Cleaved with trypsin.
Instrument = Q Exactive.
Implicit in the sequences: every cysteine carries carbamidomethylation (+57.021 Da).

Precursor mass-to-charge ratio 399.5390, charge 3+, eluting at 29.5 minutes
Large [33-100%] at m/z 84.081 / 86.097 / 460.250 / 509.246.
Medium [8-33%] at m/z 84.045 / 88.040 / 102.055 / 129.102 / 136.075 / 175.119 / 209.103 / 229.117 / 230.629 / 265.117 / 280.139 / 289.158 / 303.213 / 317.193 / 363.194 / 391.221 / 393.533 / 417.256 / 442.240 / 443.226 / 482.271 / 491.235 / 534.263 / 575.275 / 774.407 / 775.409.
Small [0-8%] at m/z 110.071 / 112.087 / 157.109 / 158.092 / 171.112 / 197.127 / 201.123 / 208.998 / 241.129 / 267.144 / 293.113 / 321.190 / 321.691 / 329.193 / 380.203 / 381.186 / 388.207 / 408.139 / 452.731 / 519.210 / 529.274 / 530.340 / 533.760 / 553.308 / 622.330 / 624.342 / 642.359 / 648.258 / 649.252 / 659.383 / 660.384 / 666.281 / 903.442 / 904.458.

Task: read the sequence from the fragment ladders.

A neutral mass of 1195.595 Da follows from the precursor at m/z 399.5390 with charge 3+.

Here is the y series, read from the C-terminus and starting from water plus a proton (19.018):
y1 175.119: +156.101 = R
y3 363.194: +188.075 = a gap consistent with G + M, or S + T
y4 460.250: +97.056 = P
y5 575.275: +115.025 = D
Remainder from the last y ion to MH+: 621.33 = an open gap

From a start of one proton (1.007), the b ions read from the N-terminal end:
b2 209.103: +208.096 = a gap consistent with A + H
b3 280.139: +71.036 = A
b4 381.186: +101.047 = T
b5 509.246: +128.060 = Q
b6 622.330: +113.084 = L/I

These singly charged ions give only part of the sequence: [208.096]ATQLDP[188.075]R. Leu and Ile weigh the same, so both are written L.

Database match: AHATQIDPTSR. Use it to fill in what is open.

208.096 Da is AH, whose residues add up to 208.096.
188.075 Da is TS, whose residues add up to 188.080.
Total: 1195.595 Da calculated, 1195.595 Da from the precursor.

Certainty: almost certain
Peak annotations:
* 175.119 = y1
* 363.194 = y3
* 460.250 = y4
* 230.629 = y4++
* 575.275 = y5
* 209.103 = b2
* 280.139 = b3
* 381.186 = b4
* 509.246 = b5
* 622.330 = b6
* 157.109 = y1-H2O
* 158.092 = y1-NH3
* 442.240 = y4-H2O
* 443.226 = y4-NH3
* 491.235 = b5-H2O
* 393.533 = precursor-H2O+++
* 201.123 = int. ID-CO
* 229.117 = int. ID
* 84.045 = imm. Q-NH3
* 86.097 = imm. L/I
* 88.040 = imm. D
* 110.071 = imm. H
* 112.087 = imm. R-NH3